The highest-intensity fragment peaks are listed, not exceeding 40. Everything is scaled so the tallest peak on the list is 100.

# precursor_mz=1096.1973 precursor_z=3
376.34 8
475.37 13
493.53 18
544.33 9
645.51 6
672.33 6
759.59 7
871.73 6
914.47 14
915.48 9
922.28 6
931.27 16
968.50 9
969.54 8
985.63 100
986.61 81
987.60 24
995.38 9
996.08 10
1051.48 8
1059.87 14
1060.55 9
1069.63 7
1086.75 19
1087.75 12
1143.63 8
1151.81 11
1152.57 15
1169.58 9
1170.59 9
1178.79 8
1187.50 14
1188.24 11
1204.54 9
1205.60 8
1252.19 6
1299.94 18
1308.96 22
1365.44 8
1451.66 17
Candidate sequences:
1) (+42.01)-SEQGDLNQAIAEEGGTEQETATPENGIVK(+229.16) | 0.90
Molecular formula: C133[13C]4H221N36[15N]O56
Precursor mass error: +0.4 ppm
Bonds covered: 10 of 28
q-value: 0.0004
Source protein: cAMP-regulated phosphoprotein 21 (ARPP21, Q9UBL0)
Species: Homo sapiens
Observed mass: 3285.570 Da
Order not shown by the fragments: S1-L6, N7-Q8, A9-A11, E13-A21, P23-E24, G26-I27
Fragment matches: y1 376.34 | y2 475.37 | y4 645.51 | y5 759.59 | y7 985.63 | y8 1086.75 | y17++ 995.38 | y18++ 1059.87 | y21++ 1187.50 | b6 672.33 | b8 914.47 | b11 1169.58 | y8-NH3 1069.63 | b9-NH3 968.50 | b11-NH3 1152.57 | y7++ or b9++ 493.53 | y20++ or b22++ 1151.81 | b8 M+1 915.48 | y8 M+1 1087.75

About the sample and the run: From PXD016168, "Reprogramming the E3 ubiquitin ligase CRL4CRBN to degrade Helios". Biological source: Homo sapiens. The sample: run type: fraction series; strain: Jurkat; material: cells; health: T-cell acute lymphoblastic leukemia cell line; time: 4 hours; tmt channels: vehicle (DMSO) x3, ALV1 1 µM, ALV2 1 µM; fraction: 13. The digestion used trypsin. Setup: Orbitrap Fusion Lumos, CID. MS2 resolution: low (0.5 m/z tolerance).